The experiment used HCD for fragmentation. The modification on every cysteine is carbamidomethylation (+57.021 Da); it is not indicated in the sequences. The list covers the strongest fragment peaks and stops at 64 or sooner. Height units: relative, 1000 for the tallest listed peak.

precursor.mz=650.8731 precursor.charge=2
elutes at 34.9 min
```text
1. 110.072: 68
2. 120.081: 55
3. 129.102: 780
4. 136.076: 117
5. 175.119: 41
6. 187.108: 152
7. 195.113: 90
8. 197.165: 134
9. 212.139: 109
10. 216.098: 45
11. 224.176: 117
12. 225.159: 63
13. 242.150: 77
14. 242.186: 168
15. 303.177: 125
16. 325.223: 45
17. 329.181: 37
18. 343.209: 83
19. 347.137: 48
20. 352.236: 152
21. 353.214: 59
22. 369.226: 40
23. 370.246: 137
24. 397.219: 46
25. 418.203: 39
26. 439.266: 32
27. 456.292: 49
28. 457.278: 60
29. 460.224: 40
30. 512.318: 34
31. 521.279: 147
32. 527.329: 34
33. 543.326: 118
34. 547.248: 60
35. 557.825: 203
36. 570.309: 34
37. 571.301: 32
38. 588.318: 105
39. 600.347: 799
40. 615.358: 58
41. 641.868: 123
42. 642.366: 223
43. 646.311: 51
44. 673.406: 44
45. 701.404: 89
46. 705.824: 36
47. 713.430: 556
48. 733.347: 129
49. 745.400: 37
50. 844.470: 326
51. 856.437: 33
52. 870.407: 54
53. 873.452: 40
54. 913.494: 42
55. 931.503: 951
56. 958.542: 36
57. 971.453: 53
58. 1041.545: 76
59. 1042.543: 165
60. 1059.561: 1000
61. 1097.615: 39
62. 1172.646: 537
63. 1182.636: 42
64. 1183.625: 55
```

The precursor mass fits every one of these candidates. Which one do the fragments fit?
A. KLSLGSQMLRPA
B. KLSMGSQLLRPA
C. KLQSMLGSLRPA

Best fit: C

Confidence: 99%
Fragment annotation: 1059.561: y10; 931.503: y9; 600.347: y6; 713.430: y7; 1172.646: y11; 844.470: y8; 642.366: parent-NH3^2; 557.825: b10^2; 242.186: b2; 1042.543: y10-NH3; 187.108: y2; 352.236: b3-H2O; 521.279: y10-H2O^2; 370.246: b3; 641.868: parent-H2O^2; 543.326: y5; 224.176: b2-H2O; 588.318: b5; 701.404: b6; 343.209: y3; 242.150: internal-LQ; 1041.545: y10-H2O; 225.159: b2-NH3; 457.278: b4; 456.292: y4; 347.137: internal-QSM; 216.098: internal-QS; 673.406: a6; 913.494: y9-H2O; 460.224: internal-LQSM; 1097.615: b10-NH3; 329.181: internal-LQS; 958.542: b9; 570.309: b5-H2O; 439.266: b4-H2O